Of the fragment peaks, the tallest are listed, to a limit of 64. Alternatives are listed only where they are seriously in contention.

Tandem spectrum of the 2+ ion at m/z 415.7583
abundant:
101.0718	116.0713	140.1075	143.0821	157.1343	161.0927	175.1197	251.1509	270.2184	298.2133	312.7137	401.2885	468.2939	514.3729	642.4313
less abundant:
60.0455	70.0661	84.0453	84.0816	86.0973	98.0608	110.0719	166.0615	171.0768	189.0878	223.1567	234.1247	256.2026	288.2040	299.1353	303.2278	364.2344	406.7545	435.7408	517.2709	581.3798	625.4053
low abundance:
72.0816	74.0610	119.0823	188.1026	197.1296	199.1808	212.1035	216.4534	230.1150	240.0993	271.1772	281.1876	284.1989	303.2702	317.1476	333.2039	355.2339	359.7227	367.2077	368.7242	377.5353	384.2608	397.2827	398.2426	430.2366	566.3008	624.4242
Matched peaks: {"y1 +R": 175.12, "y2 +L": 288.20, "y3 +L": 401.29, "y4 +L": 514.37, "y5 +Q": 642.43, "b2 +ST": 189.09, "b3 +Q": 317.15, "y2-NH3": 271.18, "y3-NH3": 384.26, "y5-NH3": 625.41, "b2-H2O": 171.08, "b3-H2O": 299.14, "a1": 60.05, "a2": 161.09, "precursor-H2O²⁺": 406.75, "int QLL": 355.23, "Imm-T": 74.06, "Imm-Q-NH3": 84.05, "Imm-L/I": 86.10, "Imm-Q": 101.07}
Ranking:
  STQLLLR (firm, 99%)
Modified residues: none; Monoisotopic mass: 829.5022 Da; Precursor mass error: -0.1 ppm; Intensity explained: 43%; Cleavages seen: 5 of 6; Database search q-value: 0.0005; Precursor neutral mass: 829.502 Da; Order not fixed by the main ion series: S1-T2

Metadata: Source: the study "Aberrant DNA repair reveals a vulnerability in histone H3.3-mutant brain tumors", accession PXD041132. Organism: Homo sapiens. Conditions of this sample: strain: U2OS; material: cells (histone gel bands from total extract). Peptides were produced with trypsin as the protease. Acquisition details: instrument Q Exactive HF, fragmentation HCD.